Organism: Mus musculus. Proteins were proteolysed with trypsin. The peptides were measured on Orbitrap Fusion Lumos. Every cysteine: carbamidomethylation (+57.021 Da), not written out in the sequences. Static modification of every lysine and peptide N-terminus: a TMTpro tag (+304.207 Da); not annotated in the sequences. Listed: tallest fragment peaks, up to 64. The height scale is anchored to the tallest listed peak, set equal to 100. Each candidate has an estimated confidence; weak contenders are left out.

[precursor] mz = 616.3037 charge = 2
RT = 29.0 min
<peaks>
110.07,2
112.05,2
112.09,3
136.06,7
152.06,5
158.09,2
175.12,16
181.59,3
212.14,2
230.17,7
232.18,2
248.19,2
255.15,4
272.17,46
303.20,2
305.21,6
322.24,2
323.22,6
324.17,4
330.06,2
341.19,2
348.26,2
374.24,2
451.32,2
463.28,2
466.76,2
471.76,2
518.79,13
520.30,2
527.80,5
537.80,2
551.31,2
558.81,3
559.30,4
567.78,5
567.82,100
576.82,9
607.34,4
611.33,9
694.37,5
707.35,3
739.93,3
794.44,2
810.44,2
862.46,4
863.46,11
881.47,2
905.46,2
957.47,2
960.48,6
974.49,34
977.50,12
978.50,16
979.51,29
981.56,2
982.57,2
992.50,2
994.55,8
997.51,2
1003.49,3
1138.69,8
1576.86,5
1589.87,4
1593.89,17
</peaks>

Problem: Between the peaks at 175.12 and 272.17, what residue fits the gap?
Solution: A gap of 97.05 fits proline (P), residue mass 97.05.

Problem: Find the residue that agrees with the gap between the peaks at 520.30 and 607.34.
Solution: It works out to 87.04, which fits serine (S) (residue mass 87.03).

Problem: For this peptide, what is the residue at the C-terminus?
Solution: The residue is arginine (R).

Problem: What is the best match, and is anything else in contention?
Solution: NTSSVS[+79.9663]PR
ID confidence: confident, 99%

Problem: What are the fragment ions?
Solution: y2 (272.17), y1 (175.12), intact tag (305.21), b4 (694.37), b3 (607.34), y2-17 (255.15), b6-98 (862.46), imm R-17 (112.09), b2 (520.30), y1-17 (158.09), y3-98 (341.19)

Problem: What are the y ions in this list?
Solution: y1 and y2.